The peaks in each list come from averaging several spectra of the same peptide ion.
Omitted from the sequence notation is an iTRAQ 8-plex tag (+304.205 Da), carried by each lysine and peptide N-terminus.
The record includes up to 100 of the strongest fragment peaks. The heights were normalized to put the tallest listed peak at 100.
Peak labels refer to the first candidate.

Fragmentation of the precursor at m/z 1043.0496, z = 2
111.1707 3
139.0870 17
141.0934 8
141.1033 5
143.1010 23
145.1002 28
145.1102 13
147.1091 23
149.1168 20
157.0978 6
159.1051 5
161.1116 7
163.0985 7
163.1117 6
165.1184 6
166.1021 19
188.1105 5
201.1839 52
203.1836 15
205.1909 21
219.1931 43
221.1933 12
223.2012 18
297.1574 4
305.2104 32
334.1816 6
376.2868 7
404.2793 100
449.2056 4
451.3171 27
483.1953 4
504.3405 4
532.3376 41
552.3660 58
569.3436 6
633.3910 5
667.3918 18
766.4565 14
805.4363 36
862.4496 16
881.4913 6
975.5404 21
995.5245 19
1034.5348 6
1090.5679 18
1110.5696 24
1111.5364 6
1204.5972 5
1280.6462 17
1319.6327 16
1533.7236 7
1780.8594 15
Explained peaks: [(451.3171, "y1 +K"), (552.3660, "y2 +T"), (667.3918, "y3 +D"), (766.4565, "y4 +V"), (881.4913, "y5 +D"), (995.5245, "y6 +N"), (1110.5696, "y7 +N[+0.9840]"), (1280.6462, "y9 +GI"), (404.2793, "b1 +V"), (532.3376, "b2 +Q"), (633.3910, "b3 +T"), (805.4363, "b5 +GD"), (862.4496, "b6 +G"), (975.5404, "b7 +I"), (1090.5679, "b8 +N[+0.9840]"), (1204.5972, "b9 +N"), (1319.6327, "b10 +D"), (1533.7236, "b12 +VD"), (376.2868, "a1"), (504.3405, "a2"), (1034.5348, "precursor-NH3^2"), (305.2104, "whole tag")]
Peptide matches:
1) VQTGDGIN[+0.9840]NDVDTK - 0.98
Mods: deamidation on N8; Elemental formula: C73[13C]14H145N23[15N]2O33; Monoisotopic mass: 2084.0847 Da; Matched intensity: 55%; Protein match: Uncharacterized protein YbgS (ybgS, P0AAV6); Position in protein: 107-120; Taxon: Escherichia coli

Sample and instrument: Sample origin: Escherichia coli. Fragmented by HCD.